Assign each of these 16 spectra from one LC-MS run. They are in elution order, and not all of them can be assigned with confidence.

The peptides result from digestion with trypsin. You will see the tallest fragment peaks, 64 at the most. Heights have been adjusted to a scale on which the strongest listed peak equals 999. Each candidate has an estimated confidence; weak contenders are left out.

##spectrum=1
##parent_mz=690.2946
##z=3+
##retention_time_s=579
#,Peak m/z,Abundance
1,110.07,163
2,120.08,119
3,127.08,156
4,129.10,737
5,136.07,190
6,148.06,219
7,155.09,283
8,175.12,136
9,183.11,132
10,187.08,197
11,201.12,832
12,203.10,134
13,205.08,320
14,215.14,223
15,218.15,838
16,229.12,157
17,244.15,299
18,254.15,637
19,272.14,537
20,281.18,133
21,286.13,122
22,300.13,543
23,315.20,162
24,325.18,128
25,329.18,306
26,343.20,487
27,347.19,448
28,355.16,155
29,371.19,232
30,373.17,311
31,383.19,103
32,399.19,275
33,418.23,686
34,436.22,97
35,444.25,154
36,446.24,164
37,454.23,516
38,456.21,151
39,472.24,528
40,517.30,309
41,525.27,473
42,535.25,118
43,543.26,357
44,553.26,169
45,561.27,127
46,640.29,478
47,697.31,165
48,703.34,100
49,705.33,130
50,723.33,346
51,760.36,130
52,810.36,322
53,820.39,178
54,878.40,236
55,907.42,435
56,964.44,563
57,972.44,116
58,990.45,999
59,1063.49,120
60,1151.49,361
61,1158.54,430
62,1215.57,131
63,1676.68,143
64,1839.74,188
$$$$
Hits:
  N[Deamidated]IYGDQDDNHFSADQEAK picked at isotope +1 | low
  NIYGDQDDNHFSADQEAK picked at isotope +2 | very low
The 1 Da shift has two readings: isotope or deamidation.
Assigned peaks, assuming the first: 218.15 -> y2 | 347.19 -> y3 | 1676.68 -> y15 | 1839.74 -> y16 | 229.12 -> b2 | 329.18 -> y3-H2O | 878.40 -> y8-NH3 | 110.07 -> H immonium | 120.08 -> F immonium | 136.07 -> Y immonium

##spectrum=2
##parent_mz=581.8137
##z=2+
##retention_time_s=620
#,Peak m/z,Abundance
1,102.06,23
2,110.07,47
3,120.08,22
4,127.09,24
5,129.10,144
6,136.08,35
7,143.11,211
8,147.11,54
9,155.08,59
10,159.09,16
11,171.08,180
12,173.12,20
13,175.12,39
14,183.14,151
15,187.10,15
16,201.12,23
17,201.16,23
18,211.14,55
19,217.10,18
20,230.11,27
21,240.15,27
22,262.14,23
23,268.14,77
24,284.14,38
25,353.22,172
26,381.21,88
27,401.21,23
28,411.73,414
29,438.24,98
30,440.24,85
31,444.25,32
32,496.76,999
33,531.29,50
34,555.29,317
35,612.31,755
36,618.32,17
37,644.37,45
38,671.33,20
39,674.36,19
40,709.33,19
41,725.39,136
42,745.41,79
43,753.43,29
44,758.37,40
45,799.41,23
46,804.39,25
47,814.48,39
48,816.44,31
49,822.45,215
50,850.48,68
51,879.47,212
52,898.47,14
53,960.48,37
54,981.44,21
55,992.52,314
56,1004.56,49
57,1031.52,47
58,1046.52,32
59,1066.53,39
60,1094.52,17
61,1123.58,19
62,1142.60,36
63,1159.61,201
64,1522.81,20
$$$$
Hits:
  KAGVADWAVDK picked at isotope +3 | fairly high
Assigned peaks: 147.11 -> y1 | 262.14 -> y2 | 618.32 -> y5 | 804.39 -> y7 | 960.48 -> y9 | 1031.52 -> y10 | 799.41 -> b8 | 898.47 -> b9 | 1159.61 -> precursor | 159.09 -> W immonium

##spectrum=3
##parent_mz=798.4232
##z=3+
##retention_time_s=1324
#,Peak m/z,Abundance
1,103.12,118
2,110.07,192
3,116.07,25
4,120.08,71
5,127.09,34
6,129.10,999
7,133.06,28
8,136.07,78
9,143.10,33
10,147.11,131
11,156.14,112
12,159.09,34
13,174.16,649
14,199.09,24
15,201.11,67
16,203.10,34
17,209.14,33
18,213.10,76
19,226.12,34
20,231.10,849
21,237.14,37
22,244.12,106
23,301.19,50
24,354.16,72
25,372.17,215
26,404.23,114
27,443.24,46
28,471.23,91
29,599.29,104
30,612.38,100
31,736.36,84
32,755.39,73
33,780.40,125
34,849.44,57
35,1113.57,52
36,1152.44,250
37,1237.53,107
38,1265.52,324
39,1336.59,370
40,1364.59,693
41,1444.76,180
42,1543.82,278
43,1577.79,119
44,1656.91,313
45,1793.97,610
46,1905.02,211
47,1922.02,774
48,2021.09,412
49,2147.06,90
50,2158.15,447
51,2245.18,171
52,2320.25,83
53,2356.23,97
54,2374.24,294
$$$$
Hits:
  FSHVQHLVSQVSGTLRPDQTR picked at isotope +1 | high
Assigned peaks: 404.23 -> y3 | 1444.76 -> y13 | 1543.82 -> y14 | 1656.91 -> y15 | 1793.97 -> y16 | 1922.02 -> y17 | 2021.09 -> y18 | 2158.15 -> y19 | 2245.18 -> y20 | 372.17 -> b3 | 471.23 -> b4 | 599.29 -> b5 | 736.36 -> b6 | 849.44 -> b7 | 755.39 -> y6-NH3 | 1113.57 -> y10-NH3 | 1905.02 -> y17-NH3 | 354.16 -> b3-H2O | 443.24 -> a4 | 209.14 -> int. HV-CO | 237.14 -> int. HV | 110.07 -> H immonium | 120.08 -> F immonium

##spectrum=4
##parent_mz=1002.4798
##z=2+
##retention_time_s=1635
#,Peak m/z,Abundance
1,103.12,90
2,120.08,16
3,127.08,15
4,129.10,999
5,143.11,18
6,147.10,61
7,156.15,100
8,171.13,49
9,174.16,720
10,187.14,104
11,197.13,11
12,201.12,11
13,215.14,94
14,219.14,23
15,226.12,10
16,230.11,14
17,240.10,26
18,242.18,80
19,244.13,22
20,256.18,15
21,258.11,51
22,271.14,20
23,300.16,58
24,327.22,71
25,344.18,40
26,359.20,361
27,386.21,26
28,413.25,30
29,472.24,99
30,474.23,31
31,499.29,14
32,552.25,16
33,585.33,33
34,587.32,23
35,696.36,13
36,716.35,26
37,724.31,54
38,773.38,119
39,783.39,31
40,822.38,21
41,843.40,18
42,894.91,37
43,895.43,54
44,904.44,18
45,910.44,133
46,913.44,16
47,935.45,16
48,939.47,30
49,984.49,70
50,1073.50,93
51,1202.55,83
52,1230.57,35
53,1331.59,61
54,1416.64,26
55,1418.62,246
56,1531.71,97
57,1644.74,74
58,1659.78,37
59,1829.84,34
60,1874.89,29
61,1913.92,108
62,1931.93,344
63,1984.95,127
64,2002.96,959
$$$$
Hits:
  TLEQISEEYHGEIDPSR picked at isotope +1 | fairly high
Assigned peaks: 359.20 -> y3 | 474.23 -> y4 | 587.32 -> y5 | 716.35 -> y6 | 773.38 -> y7 | 910.44 -> y8 | 1073.50 -> y9 | 1202.55 -> y10 | 1331.59 -> y11 | 1418.62 -> y12 | 1531.71 -> y13 | 1659.78 -> y14 | 894.91 -> y15++ | 215.14 -> b2 | 344.18 -> b3 | 472.24 -> b4 | 585.33 -> b5 | 1230.57 -> b10 | 1416.64 -> b12 | 1644.74 -> b14 | 197.13 -> b2-H2O | 783.39 -> b7-H2O | 187.14 -> a2

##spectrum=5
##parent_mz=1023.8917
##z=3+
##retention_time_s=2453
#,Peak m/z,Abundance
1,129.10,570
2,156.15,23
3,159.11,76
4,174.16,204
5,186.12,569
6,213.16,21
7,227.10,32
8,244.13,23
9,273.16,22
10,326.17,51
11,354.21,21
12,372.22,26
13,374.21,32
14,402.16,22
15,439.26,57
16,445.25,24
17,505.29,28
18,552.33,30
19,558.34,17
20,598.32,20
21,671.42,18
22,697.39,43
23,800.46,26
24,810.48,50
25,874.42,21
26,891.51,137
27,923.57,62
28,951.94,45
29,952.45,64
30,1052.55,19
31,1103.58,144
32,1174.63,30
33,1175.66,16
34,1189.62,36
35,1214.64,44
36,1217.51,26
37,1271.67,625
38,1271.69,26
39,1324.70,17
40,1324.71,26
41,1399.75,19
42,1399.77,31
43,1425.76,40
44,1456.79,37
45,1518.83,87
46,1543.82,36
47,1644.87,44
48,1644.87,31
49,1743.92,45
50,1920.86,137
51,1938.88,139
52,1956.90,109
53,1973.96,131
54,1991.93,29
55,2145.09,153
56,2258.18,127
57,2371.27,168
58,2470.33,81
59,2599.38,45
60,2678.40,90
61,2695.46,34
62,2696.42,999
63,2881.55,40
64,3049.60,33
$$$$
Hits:
  SVGKPEVLITANDVTSGKPAPDGYLLAAQR picked at isotope +2 | high
Assigned peaks: 374.21 -> y3 | 445.25 -> y4 | 558.34 -> y5 | 671.42 -> y6 | 891.51 -> y8 | 1103.58 -> y10 | 1174.63 -> y11 | 1271.67 -> y12 | 1399.77 -> y13 | 1456.79 -> y14 | 1543.82 -> y15 | 1644.87 -> y16 | 1743.92 -> y17 | 2145.09 -> y21 | 2258.18 -> y22 | 2371.27 -> y23 | 2470.33 -> y24 | 2599.38 -> y25 | 2696.42 -> y26 | 2881.55 -> y28 | 244.13 -> b3 | 372.22 -> b4 | 598.32 -> b6 | 697.39 -> b7 | 810.48 -> b8 | 923.57 -> b9 | 1324.71 -> b13 | 2678.40 -> y26-H2O | 354.21 -> b4-H2O | 159.11 -> a2 | 186.12 -> int. GK | 213.16 -> int. VL | 273.16 -> int. SGK | 326.17 -> int. PEV | 402.16 -> int. TAND | 439.26 -> int. PEVL

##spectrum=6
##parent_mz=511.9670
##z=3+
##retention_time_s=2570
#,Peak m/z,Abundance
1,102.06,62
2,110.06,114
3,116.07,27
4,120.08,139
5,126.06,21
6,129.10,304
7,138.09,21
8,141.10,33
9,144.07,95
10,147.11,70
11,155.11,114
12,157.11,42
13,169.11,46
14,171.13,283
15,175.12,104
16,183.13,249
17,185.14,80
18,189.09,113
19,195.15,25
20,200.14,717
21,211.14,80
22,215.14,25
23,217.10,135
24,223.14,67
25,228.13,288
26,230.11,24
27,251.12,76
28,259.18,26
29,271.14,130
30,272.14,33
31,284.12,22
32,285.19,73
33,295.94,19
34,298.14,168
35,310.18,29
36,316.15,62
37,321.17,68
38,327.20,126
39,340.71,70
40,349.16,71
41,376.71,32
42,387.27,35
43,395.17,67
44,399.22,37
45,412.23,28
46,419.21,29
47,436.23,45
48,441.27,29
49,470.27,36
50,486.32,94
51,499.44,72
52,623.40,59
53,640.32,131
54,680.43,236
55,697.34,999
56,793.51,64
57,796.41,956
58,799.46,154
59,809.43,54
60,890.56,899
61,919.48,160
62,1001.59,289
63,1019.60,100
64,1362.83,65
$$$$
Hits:
  DTVVVEPLGHVVLR picked at isotope +1 | high
Assigned peaks: 175.12 -> y1 | 387.27 -> y3 | 623.40 -> y5 | 340.71 -> y6++ | 793.51 -> y7 | 890.56 -> y8 | 1019.60 -> y9 | 316.15 -> b3 | 1001.59 -> y9-H2O | 298.14 -> b3-H2O | 189.09 -> a2 | 102.06 -> E immonium

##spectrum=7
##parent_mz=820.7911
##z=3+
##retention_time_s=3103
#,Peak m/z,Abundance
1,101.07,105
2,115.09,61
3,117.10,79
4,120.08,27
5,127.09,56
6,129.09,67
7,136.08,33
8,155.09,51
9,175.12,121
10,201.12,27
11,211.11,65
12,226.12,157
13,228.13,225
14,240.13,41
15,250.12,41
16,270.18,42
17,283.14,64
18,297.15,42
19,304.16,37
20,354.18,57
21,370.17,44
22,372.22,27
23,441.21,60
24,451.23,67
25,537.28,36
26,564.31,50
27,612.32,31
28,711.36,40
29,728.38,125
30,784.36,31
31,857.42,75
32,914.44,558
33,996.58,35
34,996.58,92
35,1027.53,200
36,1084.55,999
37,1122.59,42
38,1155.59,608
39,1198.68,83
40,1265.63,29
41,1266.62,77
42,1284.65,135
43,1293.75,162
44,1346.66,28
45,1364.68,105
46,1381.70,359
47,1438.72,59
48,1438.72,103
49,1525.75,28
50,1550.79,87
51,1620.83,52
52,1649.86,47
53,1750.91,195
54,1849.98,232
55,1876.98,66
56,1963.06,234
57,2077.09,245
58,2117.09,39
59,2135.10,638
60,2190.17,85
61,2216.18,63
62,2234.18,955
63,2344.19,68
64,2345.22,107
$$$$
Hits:
  LGVLSLSEETHPVTPPALSAATLR picked at isotope +1 | very low
Assigned peaks: 175.12 -> y1 | 996.58 -> y10 | 1293.75 -> y13 | 1876.98 -> y18 | 2077.09 -> y20 | 2190.17 -> y21 | 270.18 -> b3 | 372.22 -> y3-NH3

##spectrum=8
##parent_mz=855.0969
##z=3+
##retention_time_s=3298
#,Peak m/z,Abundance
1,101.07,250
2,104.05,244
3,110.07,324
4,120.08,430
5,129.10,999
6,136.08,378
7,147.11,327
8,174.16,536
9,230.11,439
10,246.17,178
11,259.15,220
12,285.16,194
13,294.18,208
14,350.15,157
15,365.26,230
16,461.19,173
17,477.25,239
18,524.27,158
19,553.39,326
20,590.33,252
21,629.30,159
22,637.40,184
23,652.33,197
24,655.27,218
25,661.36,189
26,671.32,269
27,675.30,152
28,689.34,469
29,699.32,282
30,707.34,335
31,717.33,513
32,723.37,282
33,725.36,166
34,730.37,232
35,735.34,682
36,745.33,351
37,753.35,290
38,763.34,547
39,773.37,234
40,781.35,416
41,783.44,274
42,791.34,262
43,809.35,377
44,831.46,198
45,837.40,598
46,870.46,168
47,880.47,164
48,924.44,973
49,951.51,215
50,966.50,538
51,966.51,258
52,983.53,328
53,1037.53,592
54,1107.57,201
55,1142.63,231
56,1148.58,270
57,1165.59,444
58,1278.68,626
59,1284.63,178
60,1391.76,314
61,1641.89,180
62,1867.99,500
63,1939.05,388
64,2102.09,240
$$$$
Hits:
  MSNQYAPEHLILQISNAQDYVK picked at isotope +1 | high
Assigned peaks: 147.11 -> y1 | 524.27 -> y4 | 652.33 -> y5 | 723.37 -> y6 | 837.40 -> y7 | 924.44 -> y8 | 1037.53 -> y9 | 1165.59 -> y10 | 1278.68 -> y11 | 1391.76 -> y12 | 1641.89 -> y14 | 1867.99 -> y16 | 1939.05 -> y17 | 2102.09 -> y18 | 461.19 -> b4 | 1284.63 -> b11 | 1148.58 -> y10-NH3 | 590.33 -> int. PEHLI | 101.07 -> Q immonium | 104.05 -> M immonium | 110.07 -> H immonium | 136.08 -> Y immonium

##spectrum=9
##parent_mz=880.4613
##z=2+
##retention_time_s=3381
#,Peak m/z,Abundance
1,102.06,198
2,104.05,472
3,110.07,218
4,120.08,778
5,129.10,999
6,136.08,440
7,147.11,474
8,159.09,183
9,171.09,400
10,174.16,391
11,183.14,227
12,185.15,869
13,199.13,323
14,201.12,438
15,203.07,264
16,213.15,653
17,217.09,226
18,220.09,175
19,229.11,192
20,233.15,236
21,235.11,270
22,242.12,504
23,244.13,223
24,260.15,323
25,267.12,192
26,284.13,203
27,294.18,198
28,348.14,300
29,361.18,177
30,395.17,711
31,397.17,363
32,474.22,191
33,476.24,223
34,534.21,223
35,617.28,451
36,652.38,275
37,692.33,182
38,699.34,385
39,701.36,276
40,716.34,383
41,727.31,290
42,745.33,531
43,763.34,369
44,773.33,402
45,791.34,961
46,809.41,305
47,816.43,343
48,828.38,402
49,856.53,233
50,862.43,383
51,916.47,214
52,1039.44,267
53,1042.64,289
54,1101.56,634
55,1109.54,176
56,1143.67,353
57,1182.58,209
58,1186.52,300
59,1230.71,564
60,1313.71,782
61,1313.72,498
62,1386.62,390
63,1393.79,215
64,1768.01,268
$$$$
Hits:
  FSMYSTSVNNAILALK picked at isotope +1 | fairly high
Assigned peaks: 856.53 -> y8 | 1042.64 -> y10 | 1143.67 -> y11 | 1230.71 -> y12 | 1393.79 -> y13 | 235.11 -> b2 | 217.09 -> b2-H2O | 348.14 -> b3-H2O | 104.05 -> M immonium | 120.08 -> F immonium | 136.08 -> Y immonium

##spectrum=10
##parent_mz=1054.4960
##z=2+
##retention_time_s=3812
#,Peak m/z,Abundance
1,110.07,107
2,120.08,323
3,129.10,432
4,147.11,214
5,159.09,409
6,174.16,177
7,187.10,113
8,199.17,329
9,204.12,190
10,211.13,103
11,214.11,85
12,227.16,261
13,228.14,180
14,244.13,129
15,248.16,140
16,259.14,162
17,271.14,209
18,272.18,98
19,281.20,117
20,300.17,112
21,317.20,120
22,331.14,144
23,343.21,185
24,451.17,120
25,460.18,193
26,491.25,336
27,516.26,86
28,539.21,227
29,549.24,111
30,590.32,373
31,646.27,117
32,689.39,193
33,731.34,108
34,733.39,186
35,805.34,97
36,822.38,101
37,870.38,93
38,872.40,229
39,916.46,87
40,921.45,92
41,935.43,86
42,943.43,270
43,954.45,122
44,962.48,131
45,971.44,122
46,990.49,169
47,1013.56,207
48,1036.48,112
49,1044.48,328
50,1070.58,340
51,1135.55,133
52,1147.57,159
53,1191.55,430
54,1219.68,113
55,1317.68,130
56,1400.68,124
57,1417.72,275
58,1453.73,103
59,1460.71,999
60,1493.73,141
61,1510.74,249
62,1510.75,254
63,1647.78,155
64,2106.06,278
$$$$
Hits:
  KDYWNYTFEDSLDLLGK picked at isotope +1 | very low
  KDYWN[Deamidated]YTFEDSLDLLGK | very low
The 1 Da shift has two readings: isotope or deamidation.
Assigned peaks, assuming the first: 147.11 -> y1 | 1400.68 -> y12 | 244.13 -> b2 | 870.38 -> b6 | 971.44 -> b7 | 129.10 -> y1-H2O | 943.43 -> b15-H2O++ | 120.08 -> F immonium | 159.09 -> W immonium

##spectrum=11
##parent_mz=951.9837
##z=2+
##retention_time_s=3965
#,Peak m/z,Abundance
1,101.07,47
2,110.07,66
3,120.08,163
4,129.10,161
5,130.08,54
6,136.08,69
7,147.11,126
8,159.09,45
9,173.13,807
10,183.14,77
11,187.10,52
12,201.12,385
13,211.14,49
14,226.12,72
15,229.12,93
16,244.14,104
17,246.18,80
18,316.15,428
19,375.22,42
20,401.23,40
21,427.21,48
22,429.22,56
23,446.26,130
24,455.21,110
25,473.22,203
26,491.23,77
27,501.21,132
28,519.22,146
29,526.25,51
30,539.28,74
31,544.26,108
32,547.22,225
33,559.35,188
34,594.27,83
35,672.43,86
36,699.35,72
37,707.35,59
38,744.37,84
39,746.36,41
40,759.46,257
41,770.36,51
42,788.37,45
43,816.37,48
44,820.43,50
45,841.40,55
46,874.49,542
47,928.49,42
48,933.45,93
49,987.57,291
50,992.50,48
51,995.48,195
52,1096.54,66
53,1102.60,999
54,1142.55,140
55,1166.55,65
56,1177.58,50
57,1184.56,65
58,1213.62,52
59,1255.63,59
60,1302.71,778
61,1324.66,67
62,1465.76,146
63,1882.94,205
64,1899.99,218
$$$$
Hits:
  STFTPIIFPGFSTTETR picked at isotope +1 | medium
  MDNSRDLNLDGIIAEVK | very low
Different peptides fit this precursor.
Assigned peaks, assuming the first: 841.40 -> y7 | 995.48 -> y9 | 1142.55 -> y10 | 1255.63 -> y11 | 1465.76 -> y13 | 120.08 -> F immonium

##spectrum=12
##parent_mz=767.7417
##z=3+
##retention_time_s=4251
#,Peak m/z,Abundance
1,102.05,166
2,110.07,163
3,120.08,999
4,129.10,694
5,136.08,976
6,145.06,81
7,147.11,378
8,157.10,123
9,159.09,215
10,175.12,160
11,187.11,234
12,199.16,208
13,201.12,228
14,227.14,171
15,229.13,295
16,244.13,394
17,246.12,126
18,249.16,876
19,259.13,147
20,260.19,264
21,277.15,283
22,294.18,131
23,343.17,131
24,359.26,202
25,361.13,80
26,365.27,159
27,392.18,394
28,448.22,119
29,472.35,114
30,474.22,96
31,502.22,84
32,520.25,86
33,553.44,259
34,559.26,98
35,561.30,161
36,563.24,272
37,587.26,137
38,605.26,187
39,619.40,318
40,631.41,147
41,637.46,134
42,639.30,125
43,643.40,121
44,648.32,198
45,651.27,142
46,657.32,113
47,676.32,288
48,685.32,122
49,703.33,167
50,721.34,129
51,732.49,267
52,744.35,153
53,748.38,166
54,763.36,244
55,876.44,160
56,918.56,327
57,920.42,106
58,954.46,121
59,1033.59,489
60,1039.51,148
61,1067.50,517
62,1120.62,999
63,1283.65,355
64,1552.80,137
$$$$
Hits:
  IYDIDKDGFISN[Deamidated]GELFIVLK picked at isotope +1 | fairly high
Assigned peaks: 147.11 -> y1 | 260.19 -> y2 | 359.26 -> y3 | 472.35 -> y4 | 918.56 -> y8 | 1033.59 -> y9 | 1120.62 -> y10 | 1552.80 -> y14 | 277.15 -> b2 | 392.18 -> b3 | 748.38 -> b6 | 1067.50 -> b9 | 249.16 -> a2 | 201.12 -> int. IS | 120.08 -> F immonium | 136.08 -> Y immonium

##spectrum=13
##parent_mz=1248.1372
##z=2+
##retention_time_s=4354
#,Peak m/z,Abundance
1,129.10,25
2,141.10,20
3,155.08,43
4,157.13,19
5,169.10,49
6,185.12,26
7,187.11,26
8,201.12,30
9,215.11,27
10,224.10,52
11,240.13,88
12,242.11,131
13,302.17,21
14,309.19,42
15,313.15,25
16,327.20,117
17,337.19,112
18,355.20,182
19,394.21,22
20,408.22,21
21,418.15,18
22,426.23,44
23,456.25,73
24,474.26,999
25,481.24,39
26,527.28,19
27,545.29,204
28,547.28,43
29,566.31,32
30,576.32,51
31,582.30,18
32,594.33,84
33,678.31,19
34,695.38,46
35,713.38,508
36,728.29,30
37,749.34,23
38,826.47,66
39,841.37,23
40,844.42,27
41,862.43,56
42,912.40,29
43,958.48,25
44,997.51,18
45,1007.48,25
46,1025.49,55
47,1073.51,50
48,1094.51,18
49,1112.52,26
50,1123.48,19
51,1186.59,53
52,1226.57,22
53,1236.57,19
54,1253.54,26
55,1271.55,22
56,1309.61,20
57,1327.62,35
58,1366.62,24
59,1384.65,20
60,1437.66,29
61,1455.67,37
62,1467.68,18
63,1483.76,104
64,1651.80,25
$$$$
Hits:
  AIISGSADFYSNTGALTLPAAPGSLT | fairly high
Specificity: one end was not made by the enzyme
Assigned peaks: 474.26 -> y5 | 545.29 -> y6 | 713.38 -> y8 | 826.47 -> y9 | 862.43 -> b9 | 1025.49 -> b10 | 1112.52 -> b11 | 1226.57 -> b12 | 1327.62 -> b13 | 1384.65 -> b14 | 1455.67 -> b15 | 302.17 -> y3-H2O | 456.25 -> y5-H2O | 527.28 -> y6-H2O | 695.38 -> y8-H2O | 844.42 -> b9-H2O | 1007.48 -> b10-H2O | 1094.51 -> b11-H2O | 1309.61 -> b13-H2O | 1366.62 -> b14-H2O | 1437.66 -> b15-H2O | 1651.80 -> b17-H2O | 201.12 -> int. IS | 224.10 -> int. PGS-H2O | 240.13 -> int. PAA | 242.11 -> int. PGS | 337.19 -> int. PAAP | 355.20 -> int. PGSL | 394.21 -> int. PAAPG | 481.24 -> int. PAAPGS

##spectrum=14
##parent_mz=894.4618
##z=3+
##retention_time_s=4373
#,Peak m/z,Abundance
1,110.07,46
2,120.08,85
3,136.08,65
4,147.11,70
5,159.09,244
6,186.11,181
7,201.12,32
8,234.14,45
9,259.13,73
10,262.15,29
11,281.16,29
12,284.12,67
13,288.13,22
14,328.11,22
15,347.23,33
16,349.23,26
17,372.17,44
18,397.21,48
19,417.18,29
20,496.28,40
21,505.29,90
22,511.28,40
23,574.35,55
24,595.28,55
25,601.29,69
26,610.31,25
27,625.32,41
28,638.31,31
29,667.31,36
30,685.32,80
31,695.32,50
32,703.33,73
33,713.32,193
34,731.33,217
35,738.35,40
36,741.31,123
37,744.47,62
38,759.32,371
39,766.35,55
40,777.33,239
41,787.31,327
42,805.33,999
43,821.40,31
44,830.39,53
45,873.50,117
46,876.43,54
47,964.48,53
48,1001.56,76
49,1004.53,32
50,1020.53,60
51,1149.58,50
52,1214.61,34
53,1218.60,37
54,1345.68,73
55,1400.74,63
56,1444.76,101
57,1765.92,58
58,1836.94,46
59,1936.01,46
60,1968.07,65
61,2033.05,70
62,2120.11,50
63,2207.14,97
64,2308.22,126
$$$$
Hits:
  ANWTSLAVAHDLN[Deamidated]GNLQEAVNLLSK picked at isotope +2 | medium
  ANWTSLAVAHDLNGN[Deamidated]LQEAVNLLSK picked at isotope +2 | very low
Assigned peaks, assuming the first: 234.14 -> y2 | 347.23 -> y3 | 574.35 -> y5 | 744.47 -> y7 | 873.50 -> y8 | 1001.56 -> y9 | 1400.74 -> y13 | 1765.92 -> y16 | 1836.94 -> y17 | 1936.01 -> y18 | 2120.11 -> y20 | 2207.14 -> y21 | 2308.22 -> y22 | 372.17 -> b3 | 1214.61 -> b23-H2O++ | 110.07 -> H immonium | 159.09 -> W immonium

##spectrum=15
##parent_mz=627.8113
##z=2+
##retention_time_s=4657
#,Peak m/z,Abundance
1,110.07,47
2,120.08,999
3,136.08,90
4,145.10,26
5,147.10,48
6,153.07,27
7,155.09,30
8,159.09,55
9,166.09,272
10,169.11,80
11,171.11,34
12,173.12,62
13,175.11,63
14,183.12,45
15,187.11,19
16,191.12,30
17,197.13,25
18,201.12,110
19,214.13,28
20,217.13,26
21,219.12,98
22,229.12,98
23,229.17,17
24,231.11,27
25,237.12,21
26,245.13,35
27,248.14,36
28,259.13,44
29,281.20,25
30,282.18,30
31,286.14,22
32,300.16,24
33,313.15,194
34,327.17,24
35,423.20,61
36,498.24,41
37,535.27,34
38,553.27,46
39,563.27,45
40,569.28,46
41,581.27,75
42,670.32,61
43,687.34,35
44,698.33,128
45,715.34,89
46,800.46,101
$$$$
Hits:
  VEANGPFVQFF | high
Specificity: one end was not made by the enzyme
Assigned peaks: 166.09 -> y1 | 313.15 -> y2 | 687.34 -> y5 | 229.12 -> b2 | 300.16 -> b3 | 715.34 -> b7 | 423.20 -> y3-H2O | 670.32 -> y5-NH3 | 698.33 -> b7-NH3 | 201.12 -> a2 | 217.13 -> int. PF-CO | 245.13 -> int. PF | 120.08 -> F immonium

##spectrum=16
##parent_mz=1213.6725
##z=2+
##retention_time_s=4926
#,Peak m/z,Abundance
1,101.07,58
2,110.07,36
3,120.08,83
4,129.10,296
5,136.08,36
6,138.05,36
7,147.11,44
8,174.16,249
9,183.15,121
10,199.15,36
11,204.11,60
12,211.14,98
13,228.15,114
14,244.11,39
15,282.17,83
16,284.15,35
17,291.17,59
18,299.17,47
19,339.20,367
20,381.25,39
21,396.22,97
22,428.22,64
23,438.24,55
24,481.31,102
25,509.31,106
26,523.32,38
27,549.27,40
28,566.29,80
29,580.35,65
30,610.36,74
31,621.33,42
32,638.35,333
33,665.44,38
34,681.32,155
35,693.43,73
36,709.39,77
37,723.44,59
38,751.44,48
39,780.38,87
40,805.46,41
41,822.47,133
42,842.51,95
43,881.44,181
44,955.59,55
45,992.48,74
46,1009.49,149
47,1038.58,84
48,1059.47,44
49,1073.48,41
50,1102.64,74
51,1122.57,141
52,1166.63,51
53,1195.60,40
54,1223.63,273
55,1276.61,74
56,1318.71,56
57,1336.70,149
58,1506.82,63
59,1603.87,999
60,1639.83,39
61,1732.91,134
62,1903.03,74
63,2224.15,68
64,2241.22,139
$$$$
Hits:
  LAPLQGLEPGLITLQTVDQFSGK picked at isotope +1 | high
Assigned peaks: 147.11 -> y1 | 291.17 -> y3 | 438.24 -> y4 | 566.29 -> y5 | 681.32 -> y6 | 780.38 -> y7 | 881.44 -> y8 | 1009.49 -> y9 | 1122.57 -> y10 | 1223.63 -> y11 | 1336.70 -> y12 | 1506.82 -> y14 | 1603.87 -> y15 | 1732.91 -> y16 | 1903.03 -> y18 | 2241.22 -> y21 | 523.32 -> b5 | 580.35 -> b6 | 693.43 -> b7 | 822.47 -> b8 | 129.10 -> y1-H2O | 549.27 -> y5-NH3 | 992.48 -> y9-NH3 | 1318.71 -> y12-H2O | 2224.15 -> y21-NH3 | 805.46 -> b8-NH3 | 665.44 -> a7 | 183.15 -> int. PL-CO | 211.14 -> int. PL | 299.17 -> int. LQG | 339.20 -> int. PLQ | 381.25 -> int. PGLI | 396.22 -> int. PLQG | 428.22 -> int. QGLE | 509.31 -> int. PLQGL | 638.35 -> int. PLQGLE | 120.08 -> F immonium